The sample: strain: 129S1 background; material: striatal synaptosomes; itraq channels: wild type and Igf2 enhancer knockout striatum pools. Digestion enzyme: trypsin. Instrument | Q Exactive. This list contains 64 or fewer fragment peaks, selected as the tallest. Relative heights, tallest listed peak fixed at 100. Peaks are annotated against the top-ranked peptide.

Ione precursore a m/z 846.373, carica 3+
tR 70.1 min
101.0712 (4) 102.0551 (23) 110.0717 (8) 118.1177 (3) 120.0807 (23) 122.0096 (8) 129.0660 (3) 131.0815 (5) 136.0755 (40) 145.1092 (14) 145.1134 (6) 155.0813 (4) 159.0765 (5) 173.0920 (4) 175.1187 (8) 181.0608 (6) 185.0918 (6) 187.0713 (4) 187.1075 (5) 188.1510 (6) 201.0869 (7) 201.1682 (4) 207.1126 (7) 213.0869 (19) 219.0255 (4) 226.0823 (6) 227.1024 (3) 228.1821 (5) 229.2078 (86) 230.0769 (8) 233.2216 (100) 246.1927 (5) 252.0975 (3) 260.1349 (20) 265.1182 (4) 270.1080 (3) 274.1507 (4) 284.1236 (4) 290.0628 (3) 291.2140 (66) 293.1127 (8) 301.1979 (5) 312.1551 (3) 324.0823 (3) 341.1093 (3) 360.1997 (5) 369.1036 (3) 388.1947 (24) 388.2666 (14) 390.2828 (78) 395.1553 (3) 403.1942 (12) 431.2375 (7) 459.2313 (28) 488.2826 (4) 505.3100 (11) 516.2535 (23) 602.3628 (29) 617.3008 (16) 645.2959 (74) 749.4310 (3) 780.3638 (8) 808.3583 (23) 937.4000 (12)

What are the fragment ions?
291.2140 [y1], 390.2828 [y2], 505.3100 [y3], 602.3628 [y4], 749.4310 [y5], 260.1349 [b1], 388.1947 [b2], 459.2313 [b3], 516.2535 [b4], 645.2959 [b5], 808.3583 [b6], 937.4000 [b7], 488.2826 [y3-NH3], 360.1997 [a2], 431.2375 [a3], 617.3008 [a5], 780.3638 [a6], 129.0660 [int(AG)], 131.0815 [int(SA-CO)], 159.0765 [int(SA)], 173.0920 [int(AE-CO)], 185.0918 [int(PD-CO)], 187.0713 [int(GE)], 187.1075 [int(VS)], 201.0869 [int(AE)], 213.0869 [int(PD)], 230.0769 [int(ND)], 265.1182 [int(EY-CO)], 293.1127 [int(EY)], 312.1551 [int(PDV)], 101.0712 [immonium Q], 102.0551 [immonium E], 120.0807 [immonium F], 136.0755 [immonium Y], 145.1092 [intact tag]

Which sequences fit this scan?
(itraq4)-DQAGEYEC(mmts)SAENDVSFPDVK(itraq4) [almost certain, 99%]